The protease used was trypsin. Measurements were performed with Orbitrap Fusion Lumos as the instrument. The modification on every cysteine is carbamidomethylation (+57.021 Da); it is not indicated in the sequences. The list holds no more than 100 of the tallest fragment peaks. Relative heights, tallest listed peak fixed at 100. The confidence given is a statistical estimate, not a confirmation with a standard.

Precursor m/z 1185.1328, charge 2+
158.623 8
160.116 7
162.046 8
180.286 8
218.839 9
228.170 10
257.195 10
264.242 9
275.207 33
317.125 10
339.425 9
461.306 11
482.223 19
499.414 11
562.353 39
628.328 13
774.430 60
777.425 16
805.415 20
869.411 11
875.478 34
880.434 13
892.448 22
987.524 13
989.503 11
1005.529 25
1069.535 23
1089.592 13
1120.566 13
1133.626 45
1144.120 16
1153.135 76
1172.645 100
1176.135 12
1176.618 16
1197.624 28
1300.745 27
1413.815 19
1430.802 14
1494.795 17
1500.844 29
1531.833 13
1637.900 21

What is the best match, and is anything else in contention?
VKDM[Oxidation]IEHSLKPTVTPDTSVKK
Confidence: 99%

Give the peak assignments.
b2: 228.17
y2-H2O: 257.20
y2: 275.21
y4: 461.31
y5: 562.35
int(PDTSVK): 628.33
y7: 774.43
b7-CH4SO: 805.42
b7: 869.41
y8: 875.48
b8-CH4SO: 892.45
b18-H2O++: 989.50
y18-NH3++: 1005.53
b9: 1069.54
b10-CH4SO: 1133.63
p-CH4SO++: 1153.14
y11: 1172.65
p-H2O++: 1176.14
p-NH3++: 1176.62
b10: 1197.62
y12: 1300.75
y13: 1413.82
b13-CH4SO: 1430.80
b13: 1494.80
y14: 1500.84
b14-CH4SO: 1531.83
y15: 1637.90